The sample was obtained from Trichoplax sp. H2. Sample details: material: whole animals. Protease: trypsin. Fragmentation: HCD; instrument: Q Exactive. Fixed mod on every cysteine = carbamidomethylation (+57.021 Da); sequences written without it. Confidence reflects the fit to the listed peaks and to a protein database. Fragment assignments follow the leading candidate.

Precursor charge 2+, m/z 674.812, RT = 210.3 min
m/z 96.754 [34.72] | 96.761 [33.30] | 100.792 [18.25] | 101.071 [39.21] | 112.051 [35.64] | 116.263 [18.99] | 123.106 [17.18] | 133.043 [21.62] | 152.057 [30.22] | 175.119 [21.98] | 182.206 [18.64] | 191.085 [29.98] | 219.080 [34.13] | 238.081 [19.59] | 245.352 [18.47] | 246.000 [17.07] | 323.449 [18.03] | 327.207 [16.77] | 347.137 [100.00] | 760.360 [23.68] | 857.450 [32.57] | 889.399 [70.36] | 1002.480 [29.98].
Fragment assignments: {"175.119": "y1 +R", "760.360": "y7", "889.399": "y8 +E", "1002.480": "y9 +I", "219.080": "b2 +M[+15.9949]A", "347.137": "b3 +Q", "191.085": "a2", "101.071": "immonium Q"}
Best hit: M[+15.9949]AQIEDEGNVAR
Conf.: 0.90
Lower-ranked matches: none close
Cleavages seen: 5 of 11 | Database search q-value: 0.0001 | Protein match: Band 7 domain-containing protein (TRIADDRAFT_38143, B3S634)